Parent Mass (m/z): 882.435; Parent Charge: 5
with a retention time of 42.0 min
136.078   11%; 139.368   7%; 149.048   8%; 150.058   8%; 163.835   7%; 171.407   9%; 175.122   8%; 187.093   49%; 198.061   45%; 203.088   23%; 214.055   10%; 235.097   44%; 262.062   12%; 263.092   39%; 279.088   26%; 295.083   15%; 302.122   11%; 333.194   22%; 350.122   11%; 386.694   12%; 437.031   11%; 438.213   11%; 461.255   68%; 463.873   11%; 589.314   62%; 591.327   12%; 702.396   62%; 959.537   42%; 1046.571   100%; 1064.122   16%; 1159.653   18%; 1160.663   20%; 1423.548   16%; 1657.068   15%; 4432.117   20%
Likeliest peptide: (carb)-LSNSYIMEKRYGNLSHVKMMASSAPLC(cam)HLSGTVLQQGTR
ID confidence: possible
Other possibilities: none in contention
Observed mass: 4407.139 Da
Identified fragments: Y immonium at 136.078, y1 at 175.122, int MA at 203.088, int MM-CO at 235.097, int MM at 263.092, y3 at 333.194, y4 at 461.255, y5 at 589.314, y6 at 702.396, y9 at 959.537, y10 at 1046.571, y11 at 1159.653, y11 M+1 at 1160.663

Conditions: Sample organism: Homo sapiens. The technique used to fragment the peptides was HCD.